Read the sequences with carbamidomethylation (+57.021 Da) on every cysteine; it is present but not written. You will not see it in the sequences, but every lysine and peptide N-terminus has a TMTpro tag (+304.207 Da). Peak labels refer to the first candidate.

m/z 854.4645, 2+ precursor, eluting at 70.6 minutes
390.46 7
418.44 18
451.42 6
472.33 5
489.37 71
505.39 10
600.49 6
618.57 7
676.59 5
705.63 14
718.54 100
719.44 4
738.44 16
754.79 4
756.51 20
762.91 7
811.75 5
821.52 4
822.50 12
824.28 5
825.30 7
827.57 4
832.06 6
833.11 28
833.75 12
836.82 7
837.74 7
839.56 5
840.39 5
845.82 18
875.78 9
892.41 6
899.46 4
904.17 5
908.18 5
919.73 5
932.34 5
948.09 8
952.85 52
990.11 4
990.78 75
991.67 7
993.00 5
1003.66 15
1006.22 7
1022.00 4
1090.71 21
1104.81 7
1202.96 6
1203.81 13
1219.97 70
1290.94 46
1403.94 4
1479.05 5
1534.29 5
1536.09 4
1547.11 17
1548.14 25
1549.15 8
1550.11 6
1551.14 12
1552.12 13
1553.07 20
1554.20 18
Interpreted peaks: 718.54: y7 | 990.78: b7 | 489.37: y4 | 1219.97: b10 | 1290.94: y13 | 1090.71: y11 | 418.44: b1 | 845.82: prec-H2O^2 | 1003.66: y10 | 705.63: b4 | 1203.81: y12 | 833.75: y8 | 505.39: b2 | 875.78: b6 | 390.46: a1 | 991.67: b7 isotope | 618.57: b3 | 1104.81: b9 | 600.49: b3-H2O | 719.44: y7 isotope
Match: LSLSGLDGGDSINR, confident, 99%
Theoretical neutral mass: 1706.9124 Da
Bond coverage: 8 of 13
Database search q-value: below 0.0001
Source protein: Ubiquitin carboxyl-terminal hydrolase 34 (USP34, Q70CQ2)
Location: 1680-1693
Species: Homo sapiens
Neutral mass: 1706.914 Da

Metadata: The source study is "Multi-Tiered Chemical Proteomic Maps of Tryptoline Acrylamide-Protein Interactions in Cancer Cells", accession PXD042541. The sample comes from Homo sapiens. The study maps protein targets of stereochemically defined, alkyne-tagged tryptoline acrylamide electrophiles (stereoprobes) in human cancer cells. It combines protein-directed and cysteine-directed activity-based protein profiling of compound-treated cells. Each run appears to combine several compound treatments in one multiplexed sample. Experimental condition: strain: Ramos; material: cells. Digestion: trypsin. Fragmentation by CID. The fragment scans are low resolution (about ±0.5 m/z).